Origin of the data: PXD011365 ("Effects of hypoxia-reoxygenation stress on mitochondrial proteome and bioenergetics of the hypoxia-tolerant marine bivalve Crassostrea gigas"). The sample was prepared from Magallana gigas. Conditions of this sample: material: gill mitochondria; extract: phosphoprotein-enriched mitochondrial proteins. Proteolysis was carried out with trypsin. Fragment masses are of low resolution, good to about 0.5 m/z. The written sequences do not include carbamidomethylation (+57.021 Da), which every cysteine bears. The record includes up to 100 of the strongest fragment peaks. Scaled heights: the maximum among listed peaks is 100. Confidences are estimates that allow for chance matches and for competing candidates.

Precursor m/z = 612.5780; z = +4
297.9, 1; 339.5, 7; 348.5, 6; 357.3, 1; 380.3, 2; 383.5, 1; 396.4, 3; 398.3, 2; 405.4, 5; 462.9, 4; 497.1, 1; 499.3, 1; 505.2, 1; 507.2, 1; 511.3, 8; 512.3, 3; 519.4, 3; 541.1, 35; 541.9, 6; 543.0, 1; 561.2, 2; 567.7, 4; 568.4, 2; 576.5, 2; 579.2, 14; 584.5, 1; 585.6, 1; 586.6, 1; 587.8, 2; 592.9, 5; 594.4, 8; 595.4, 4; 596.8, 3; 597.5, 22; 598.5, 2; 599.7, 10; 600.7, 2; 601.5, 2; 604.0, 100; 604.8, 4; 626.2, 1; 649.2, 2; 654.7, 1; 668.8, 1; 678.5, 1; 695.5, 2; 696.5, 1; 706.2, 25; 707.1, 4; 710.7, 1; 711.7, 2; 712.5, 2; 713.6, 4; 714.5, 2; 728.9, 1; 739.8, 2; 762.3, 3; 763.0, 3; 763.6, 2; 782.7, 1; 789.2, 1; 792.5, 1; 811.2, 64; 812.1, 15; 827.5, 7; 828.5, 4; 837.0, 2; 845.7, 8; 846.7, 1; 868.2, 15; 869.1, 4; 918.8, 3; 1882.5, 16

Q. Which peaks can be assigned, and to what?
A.
ion	m/z
y6+	712.5
y11++	599.7
y12++ +V	649.2
y13++ +N	706.2
y14++ +L	762.3
y15++ +P	811.2
y15+++	541.1
y16++ +N	868.2
y16+++	579.2
y17++ +T	918.8
b4+	511.3
b6+ +TT	713.6
b7+ +N	827.5
b8++ +P	462.9
b9++ +L	519.4
b3-H2O+	380.3
b5-H2O+	594.4
b4+ isotope	512.3
b5-H2O+ isotope	595.4
b6+ isotope	714.5
b7+ isotope	828.5

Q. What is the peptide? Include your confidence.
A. HFLITTNPLNVLATEAELDHAK
Est. probability: 99%